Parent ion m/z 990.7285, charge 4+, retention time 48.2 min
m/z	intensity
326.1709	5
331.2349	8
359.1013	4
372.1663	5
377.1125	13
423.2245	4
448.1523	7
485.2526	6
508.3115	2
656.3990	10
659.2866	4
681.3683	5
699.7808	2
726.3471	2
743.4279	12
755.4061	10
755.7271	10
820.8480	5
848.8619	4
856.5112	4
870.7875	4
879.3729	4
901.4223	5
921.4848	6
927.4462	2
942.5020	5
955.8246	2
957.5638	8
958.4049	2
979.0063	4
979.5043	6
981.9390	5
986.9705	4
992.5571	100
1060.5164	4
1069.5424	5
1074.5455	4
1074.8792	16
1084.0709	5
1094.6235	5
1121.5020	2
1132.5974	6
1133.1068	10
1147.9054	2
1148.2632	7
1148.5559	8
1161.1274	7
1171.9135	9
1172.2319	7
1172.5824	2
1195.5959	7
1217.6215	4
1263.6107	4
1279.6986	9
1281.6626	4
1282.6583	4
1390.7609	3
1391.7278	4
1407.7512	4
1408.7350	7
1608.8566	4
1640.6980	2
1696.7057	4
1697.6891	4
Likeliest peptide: no confident match

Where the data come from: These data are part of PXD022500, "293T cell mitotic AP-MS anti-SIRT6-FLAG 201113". Sampled organism(s): Homo sapiens. Experimental condition: strain: HEK293T; material: cells; treatment: paclitaxel (mitotic arrest); time: mitosis; medium: DMEM with 10% fetal bovine serum; extract: anti-FLAG immunoprecipitation, in-gel digest. Digest: trypsin. These are HCD spectra acquired on Q Exactive HF.